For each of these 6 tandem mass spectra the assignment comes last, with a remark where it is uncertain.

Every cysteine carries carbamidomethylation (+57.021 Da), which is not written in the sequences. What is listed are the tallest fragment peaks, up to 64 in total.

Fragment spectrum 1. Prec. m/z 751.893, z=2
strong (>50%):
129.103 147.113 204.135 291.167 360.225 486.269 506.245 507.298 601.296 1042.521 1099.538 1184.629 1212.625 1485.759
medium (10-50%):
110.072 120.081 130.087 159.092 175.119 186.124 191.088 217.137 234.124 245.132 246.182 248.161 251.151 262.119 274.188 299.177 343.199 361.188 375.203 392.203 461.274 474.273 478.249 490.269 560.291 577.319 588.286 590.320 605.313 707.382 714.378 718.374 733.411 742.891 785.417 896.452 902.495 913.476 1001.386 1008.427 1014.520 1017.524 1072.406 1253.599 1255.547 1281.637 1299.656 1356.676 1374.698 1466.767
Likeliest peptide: not identified

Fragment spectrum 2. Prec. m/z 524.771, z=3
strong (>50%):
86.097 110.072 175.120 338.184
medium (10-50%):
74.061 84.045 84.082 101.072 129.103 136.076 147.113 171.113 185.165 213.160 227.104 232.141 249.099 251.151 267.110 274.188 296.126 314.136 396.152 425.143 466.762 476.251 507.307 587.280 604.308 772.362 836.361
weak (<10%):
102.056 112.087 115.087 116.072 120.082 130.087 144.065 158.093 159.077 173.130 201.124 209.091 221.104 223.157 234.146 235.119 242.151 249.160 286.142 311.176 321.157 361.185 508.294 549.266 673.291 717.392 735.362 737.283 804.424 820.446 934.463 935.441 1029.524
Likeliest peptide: none found

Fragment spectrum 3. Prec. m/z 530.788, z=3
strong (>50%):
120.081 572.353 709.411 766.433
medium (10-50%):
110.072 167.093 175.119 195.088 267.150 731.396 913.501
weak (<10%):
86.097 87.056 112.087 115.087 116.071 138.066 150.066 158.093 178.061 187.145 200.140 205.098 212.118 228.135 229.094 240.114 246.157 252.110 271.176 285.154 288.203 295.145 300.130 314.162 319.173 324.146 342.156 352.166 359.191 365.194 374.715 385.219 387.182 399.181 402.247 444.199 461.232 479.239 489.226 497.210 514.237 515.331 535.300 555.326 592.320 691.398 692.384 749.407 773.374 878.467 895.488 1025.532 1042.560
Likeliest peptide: no peptide assigned

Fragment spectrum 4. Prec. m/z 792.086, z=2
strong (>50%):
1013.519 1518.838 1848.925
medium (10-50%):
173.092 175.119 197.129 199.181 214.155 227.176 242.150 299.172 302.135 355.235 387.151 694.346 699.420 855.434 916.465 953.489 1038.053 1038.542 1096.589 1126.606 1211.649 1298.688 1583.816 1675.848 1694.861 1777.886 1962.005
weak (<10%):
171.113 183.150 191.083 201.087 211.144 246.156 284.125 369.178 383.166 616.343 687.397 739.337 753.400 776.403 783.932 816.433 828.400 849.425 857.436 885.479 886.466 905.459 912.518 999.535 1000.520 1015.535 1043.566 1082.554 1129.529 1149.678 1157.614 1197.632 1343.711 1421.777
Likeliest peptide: unknown

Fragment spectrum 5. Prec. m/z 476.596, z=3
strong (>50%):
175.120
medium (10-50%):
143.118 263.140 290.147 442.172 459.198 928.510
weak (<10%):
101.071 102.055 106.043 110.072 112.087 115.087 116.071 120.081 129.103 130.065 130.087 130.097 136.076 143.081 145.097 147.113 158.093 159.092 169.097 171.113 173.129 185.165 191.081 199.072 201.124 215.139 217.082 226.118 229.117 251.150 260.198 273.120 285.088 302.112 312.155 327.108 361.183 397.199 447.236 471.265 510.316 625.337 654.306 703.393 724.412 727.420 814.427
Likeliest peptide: no reliable match

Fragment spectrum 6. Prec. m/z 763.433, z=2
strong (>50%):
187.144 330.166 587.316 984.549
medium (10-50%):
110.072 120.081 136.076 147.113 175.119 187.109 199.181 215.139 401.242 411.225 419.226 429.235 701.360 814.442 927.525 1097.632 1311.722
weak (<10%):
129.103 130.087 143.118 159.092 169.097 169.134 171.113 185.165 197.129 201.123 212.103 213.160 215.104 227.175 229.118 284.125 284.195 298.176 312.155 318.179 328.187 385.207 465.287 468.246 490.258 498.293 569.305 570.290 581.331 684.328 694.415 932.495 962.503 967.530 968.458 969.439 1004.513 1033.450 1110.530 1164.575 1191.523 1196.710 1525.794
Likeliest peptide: no peptide assigned

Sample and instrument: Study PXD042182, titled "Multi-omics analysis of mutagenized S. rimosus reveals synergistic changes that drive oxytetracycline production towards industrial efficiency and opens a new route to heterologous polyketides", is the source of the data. This one is from Streptomyces rimosus subsp. rimosus. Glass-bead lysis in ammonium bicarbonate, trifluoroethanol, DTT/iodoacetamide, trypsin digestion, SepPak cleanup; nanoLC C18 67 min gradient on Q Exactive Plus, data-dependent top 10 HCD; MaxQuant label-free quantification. Digestion was done with trypsin. Note that fragments of known charge are reported as if singly charged.